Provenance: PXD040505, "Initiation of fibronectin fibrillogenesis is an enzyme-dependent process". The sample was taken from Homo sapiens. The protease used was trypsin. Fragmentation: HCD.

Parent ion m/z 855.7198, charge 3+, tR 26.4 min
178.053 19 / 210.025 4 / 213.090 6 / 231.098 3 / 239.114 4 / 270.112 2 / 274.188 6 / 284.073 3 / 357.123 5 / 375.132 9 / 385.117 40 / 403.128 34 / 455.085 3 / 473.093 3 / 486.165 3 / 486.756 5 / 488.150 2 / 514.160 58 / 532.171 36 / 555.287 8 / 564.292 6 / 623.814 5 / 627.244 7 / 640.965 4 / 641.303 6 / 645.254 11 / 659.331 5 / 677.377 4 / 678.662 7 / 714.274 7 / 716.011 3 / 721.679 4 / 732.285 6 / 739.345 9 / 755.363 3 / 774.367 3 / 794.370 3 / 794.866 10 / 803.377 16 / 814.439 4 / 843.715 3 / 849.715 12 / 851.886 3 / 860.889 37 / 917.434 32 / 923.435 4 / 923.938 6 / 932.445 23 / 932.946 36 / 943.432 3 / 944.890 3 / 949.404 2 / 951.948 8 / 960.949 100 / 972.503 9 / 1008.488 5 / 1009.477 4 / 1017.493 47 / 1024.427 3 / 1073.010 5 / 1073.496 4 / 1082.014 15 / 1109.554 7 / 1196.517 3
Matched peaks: 231.10 = internal-TE, 239.11 = internal-TH, 284.07 = b3-H2O, 375.13 = a4, 385.12 = b4-H2O, 403.13 = b4, 486.76 = y8^2, 514.16 = b5-H2O, 532.17 = b5, 555.29 = y9^2, 564.29 = y4, 623.81 = y10^2, 627.24 = b6-H2O, 645.25 = b6, 659.33 = y11^2, 677.38 = y5, 714.27 = b7-H2O, 732.29 = b7, 739.35 = y12^2, 755.36 = y19^3, 774.37 = y20^3, 794.37 = y13-H2O^2, 794.87 = y13-NH3^2, 803.38 = y13^2, 814.44 = y6, 849.72 = parent-H2O^3, 851.89 = y14-H2O^2, 860.89 = y14^2, 917.43 = y15^2, 944.89 = b17^2, 951.95 = y16-H2O^2, 960.95 = y16^2, 972.50 = y8, 1008.49 = y17-H2O^2, 1017.49 = y17^2, 1073.01 = y18-H2O^2, 1073.50 = y18-NH3^2, 1082.01 = y18^2, 1109.55 = y9
Ranking:
- C[Pyro-carbamidomethyl]TGTELSLDQC[Carbamidomethyl]AHHGTHITC[Carbamidomethyl]KR (70%)
- something else (30%)
Neutral mass: 2564.138 Da